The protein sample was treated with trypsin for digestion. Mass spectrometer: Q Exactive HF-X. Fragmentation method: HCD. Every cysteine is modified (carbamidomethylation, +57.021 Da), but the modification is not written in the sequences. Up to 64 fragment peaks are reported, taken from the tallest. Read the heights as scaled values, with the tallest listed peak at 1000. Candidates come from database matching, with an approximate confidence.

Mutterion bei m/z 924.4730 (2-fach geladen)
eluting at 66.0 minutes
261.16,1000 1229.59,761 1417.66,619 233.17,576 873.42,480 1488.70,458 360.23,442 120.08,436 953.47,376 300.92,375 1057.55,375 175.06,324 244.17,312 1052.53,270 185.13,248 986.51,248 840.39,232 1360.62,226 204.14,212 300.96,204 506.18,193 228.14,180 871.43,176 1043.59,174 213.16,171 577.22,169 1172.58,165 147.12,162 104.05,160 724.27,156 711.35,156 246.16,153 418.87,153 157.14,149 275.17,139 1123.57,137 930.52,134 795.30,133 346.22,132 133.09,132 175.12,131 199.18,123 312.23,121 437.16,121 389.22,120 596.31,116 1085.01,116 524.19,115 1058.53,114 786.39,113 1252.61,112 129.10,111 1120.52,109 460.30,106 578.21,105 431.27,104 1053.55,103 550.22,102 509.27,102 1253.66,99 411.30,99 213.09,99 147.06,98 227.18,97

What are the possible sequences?
FLVAGMGDALSTYFEAR [highly likely]

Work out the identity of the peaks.
- imm. M, 104.05
- imm. F, 120.08
- internal AL-CO, 157.14
- y1, 175.12
- internal AL, 185.13
- internal LV, 213.16
- internal VAG, 228.14
- a2, 233.17
- y2, 246.16
- b2, 261.16
- b3, 360.23
- b4, 431.27
- y6, 786.39
- y7, 873.42
- y8, 986.51
- y9, 1057.55
- y10, 1172.58
- y11, 1229.59
- y13, 1417.66
- y14, 1488.70

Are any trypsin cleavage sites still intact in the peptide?
No site was missed.